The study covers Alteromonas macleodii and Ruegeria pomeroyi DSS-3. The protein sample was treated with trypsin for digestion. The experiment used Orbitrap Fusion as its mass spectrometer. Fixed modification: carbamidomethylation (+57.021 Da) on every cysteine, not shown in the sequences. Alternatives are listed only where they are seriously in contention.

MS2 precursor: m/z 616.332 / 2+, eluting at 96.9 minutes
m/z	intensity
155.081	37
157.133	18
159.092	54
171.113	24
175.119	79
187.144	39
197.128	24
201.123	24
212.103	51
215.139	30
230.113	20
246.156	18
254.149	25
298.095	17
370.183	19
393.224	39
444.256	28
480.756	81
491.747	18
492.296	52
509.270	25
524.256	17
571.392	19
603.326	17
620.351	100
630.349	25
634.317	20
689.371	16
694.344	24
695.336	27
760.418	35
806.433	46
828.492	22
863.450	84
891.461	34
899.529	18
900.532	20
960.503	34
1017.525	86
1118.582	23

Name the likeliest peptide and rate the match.
LTGPGWQVFAR
Chance of being right: 0.99
Other possibilities: none

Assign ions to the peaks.
155.08 int. GP | 159.09 immonium W | 175.12 y1 | 187.14 a2 | 197.13 b2-H2O | 212.10 int. GPG | 215.14 b2 | 246.16 y2 | 254.15 b3-H2O | 393.22 y3 | 480.76 y8(2+) | 492.30 y4 | 509.27 y9(2+) | 603.33 y5-NH3 | 620.35 y5 | 806.43 y6 | 863.45 y7 | 960.50 y8 | 1017.53 y9 | 1118.58 y10

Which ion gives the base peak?
The identity of the m/z 620.351 peak is y5: the last 5 residues (QVFAR), charge 1+.

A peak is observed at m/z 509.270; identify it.
The peak at m/z 509.270 is y9(2+): the last 9 residues (GPGWQVFAR), charge 2+.